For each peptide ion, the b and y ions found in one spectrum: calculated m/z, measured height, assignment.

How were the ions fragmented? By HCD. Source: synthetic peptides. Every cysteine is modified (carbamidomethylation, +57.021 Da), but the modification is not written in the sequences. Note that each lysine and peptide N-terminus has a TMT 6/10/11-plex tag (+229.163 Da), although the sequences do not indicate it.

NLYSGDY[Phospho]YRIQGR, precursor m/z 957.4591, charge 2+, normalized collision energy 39
Peak: 175.119 / 13 (y1)
Peak: 232.140 / 11 (y2)
Peak: 344.213 / 100 (b1)
Peak: 360.199 / 13 (y3)
Peak: 457.297 / 59 (b2)
Peak: 473.283 / 16 (y4)
Peak: 518.242 / 2 (y7^2+)
Peak: 620.361 / 36 (b3)
Peak: 629.384 / 2 (y5)
Peak: 647.782 / 2 (y10^2+)
Peak: 707.393 / 12 (b4)
Peak: 721.321 / 7 (b9^2+)
Peak: 729.314 / 1 (y11^2+)
Peak: 764.414 / 5 (b5)
Peak: 777.863 / 1 (b10^2+)
Peak: 792.448 / 2 (y6)
Peak: 841.893 / 4 (b11^2+)
Peak: 870.403 / 9 (b12^2+)
Peak: 879.441 / 68 (b6)
Peak: 1035.477 / 11 (y7)
Peak: 1122.471 / 3 (b7)
Peak: 1207.526 / 2 (y9)
Peak: 1285.534 / 2 (b8)
Peak: 1294.558 / 4 (y10)
Peak: 1457.621 / 3 (y11)

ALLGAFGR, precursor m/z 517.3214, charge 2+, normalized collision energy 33
Peak: 175.119 / 66 (y1)
Peak: 232.140 / 8 (y2)
Peak: 301.207 / 65 (b1)
Peak: 379.209 / 7 (y3)
Peak: 414.291 / 54 (b2)
Peak: 450.246 / 6 (y4)
Peak: 507.267 / 43 (y5)
Peak: 527.375 / 44 (b3)
Peak: 584.397 / 50 (b4)
Peak: 620.352 / 36 (y6)
Peak: 655.434 / 100 (b5)
Peak: 733.436 / 43 (y7)
Peak: 802.502 / 37 (b6)
Peak: 859.524 / 25 (b7)

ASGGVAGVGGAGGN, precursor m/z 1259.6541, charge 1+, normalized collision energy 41
Peak: 133.061 / 6 (y1)
Peak: 190.082 / 3 (y2)
Peak: 247.104 / 5 (y3)
Peak: 301.207 / 40 (b1)
Peak: 318.141 / 2 (y4)
Peak: 375.162 / 2 (y5)
Peak: 388.239 / 25 (b2)
Peak: 432.184 / 2 (y6)
Peak: 445.261 / 24 (b3)
Peak: 502.282 / 100 (b4)
Peak: 601.351 / 58 (b5)
Peak: 672.388 / 42 (b6)
Peak: 729.409 / 50 (b7)
Peak: 828.478 / 7 (b8)
Peak: 885.499 / 6 (b9)
Peak: 942.521 / 5 (b10)
Peak: 1013.558 / 1 (b11)

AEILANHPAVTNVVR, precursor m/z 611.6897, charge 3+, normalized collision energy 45
Peak: 175.119 / 39 (y1)
Peak: 274.187 / 6 (y2)
Peak: 301.207 / 19 (b1)
Peak: 373.256 / 4 (y3)
Peak: 428.256 / 2 (y8^2+)
Peak: 430.250 / 100 (b2)
Peak: 487.299 / 7 (y4)
Peak: 489.782 / 4 (b7^2+)
Peak: 538.309 / 1 (b8^2+)
Peak: 543.334 / 80 (b3)
Peak: 573.827 / 2 (b9^2+)
Peak: 588.346 / 14 (y5)
Peak: 656.418 / 60 (b4)
Peak: 687.415 / 15 (y6)
Peak: 727.455 / 34 (b5)
Peak: 758.452 / 20 (y7)
Peak: 841.498 / 18 (b6)
Peak: 855.505 / 38 (y8)
Peak: 992.564 / 1 (y9)

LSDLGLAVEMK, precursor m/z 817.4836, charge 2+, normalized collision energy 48
Peak: 343.254 / 32 (b1)
Peak: 376.276 / 24 (y1)
Peak: 430.286 / 17 (b2)
Peak: 507.316 / 19 (y2)
Peak: 545.313 / 100 (b3)
Peak: 636.359 / 9 (y3)
Peak: 658.397 / 15 (b4)
Peak: 715.419 / 43 (b5)
Peak: 735.427 / 5 (y4)
Peak: 806.464 / 5 (y5)
Peak: 828.503 / 19 (b6)
Peak: 899.540 / 11 (b7)
Peak: 976.570 / 1 (y7)
Peak: 998.608 / 1 (b8)
Peak: 1089.654 / 1 (y8)
Peak: 1127.651 / 1 (b9)

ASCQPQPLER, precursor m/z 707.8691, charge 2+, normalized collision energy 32
Peak: 175.119 / 88 (y1)
Peak: 301.207 / 46 (b1)
Peak: 388.239 / 17 (b2)
Peak: 514.298 / 27 (y4)
Peak: 548.270 / 25 (b3)
Peak: 676.329 / 100 (b4)
Peak: 739.410 / 60 (y6)
Peak: 867.468 / 12 (y7)
Peak: 901.440 / 82 (b6)
Peak: 1027.499 / 13 (y8)
Peak: 1111.577 / 13 (b8)
Peak: 1114.531 / 43 (y9)
Peak: 1240.619 / 32 (b9)

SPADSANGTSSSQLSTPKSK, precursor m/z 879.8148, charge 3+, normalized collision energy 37
Peak: 317.202 / 78 (b1)
Peak: 376.276 / 18 (y1)
Peak: 459.313 / 78 (y4^2+)
Peak: 463.308 / 24 (y2)
Peak: 485.292 / 13 (b3)
Peak: 509.837 / 24 (y5^2+)
Peak: 553.353 / 20 (y6^2+)
Peak: 600.319 / 90 (b4)
Peak: 609.895 / 33 (y7^2+)
Peak: 687.351 / 24 (b5)
Peak: 717.440 / 9 (y9^2+)
Peak: 758.388 / 27 (b6)
Peak: 760.956 / 11 (y10^2+)
Peak: 804.472 / 13 (y11^2+)
Peak: 872.431 / 19 (b7)
Peak: 883.507 / 22 (y13^2+)
Peak: 917.618 / 100 (y4)
Peak: 940.528 / 15 (y14^2+)
Peak: 1018.666 / 19 (y5)
Peak: 1030.500 / 9 (b9)
Peak: 1105.698 / 44 (y6)
Peak: 1161.121 / 25 (y19^2+)
Peak: 1218.782 / 14 (y7)

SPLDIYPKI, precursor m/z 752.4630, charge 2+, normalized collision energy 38
Peak: 317.202 / 53 (b1)
Peak: 414.255 / 1 (b2)
Peak: 489.360 / 4 (y2)
Peak: 527.339 / 8 (b3)
Peak: 586.413 / 100 (y3)
Peak: 594.365 / 2 (y8^2+)
Peak: 642.366 / 69 (b4)
Peak: 686.916 / 11 (b8^2+)
Peak: 749.476 / 33 (y4)
Peak: 755.450 / 24 (b5)
Peak: 862.560 / 18 (y5)
Peak: 918.513 / 24 (b6)
Peak: 977.587 / 8 (y6)
Peak: 1090.671 / 3 (y7)
Peak: 1187.724 / 16 (y8)